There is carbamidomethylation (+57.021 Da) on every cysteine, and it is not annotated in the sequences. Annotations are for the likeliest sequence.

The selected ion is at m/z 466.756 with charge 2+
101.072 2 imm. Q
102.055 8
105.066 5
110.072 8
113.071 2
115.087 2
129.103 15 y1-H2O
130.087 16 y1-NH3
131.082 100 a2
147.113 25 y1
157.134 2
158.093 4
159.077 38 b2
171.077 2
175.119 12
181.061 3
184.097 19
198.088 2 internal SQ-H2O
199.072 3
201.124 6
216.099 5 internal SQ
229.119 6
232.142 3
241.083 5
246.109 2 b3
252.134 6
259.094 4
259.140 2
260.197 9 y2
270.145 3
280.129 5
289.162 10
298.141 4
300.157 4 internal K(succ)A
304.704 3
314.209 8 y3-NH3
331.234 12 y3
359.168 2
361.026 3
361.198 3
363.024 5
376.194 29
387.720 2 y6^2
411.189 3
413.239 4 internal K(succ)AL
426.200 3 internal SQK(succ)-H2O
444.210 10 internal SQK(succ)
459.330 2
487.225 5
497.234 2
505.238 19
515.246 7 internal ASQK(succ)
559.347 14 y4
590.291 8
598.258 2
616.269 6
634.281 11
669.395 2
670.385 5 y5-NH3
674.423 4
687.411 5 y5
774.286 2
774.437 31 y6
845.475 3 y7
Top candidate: SASQK(succ)ALK
Estimated confidence: 0.90
Mods: succinylation on K5; Calculated monoisotopic mass: 931.4975 Da; Share of listed intensity explained: 58%; Cleavages seen: 7 of 7; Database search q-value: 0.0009; Source protein: Cytochrome c oxidase subunit 4 isoform 1, mitochondrial (Cox4i1, P19783); Residues: 56-63; Organism: Mus musculus; Precursor neutral mass: 931.497 Da

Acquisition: Sample origin: Mus musculus. enzyme=trypsin. Instrument: Q Exactive HF; fragmentation: HCD.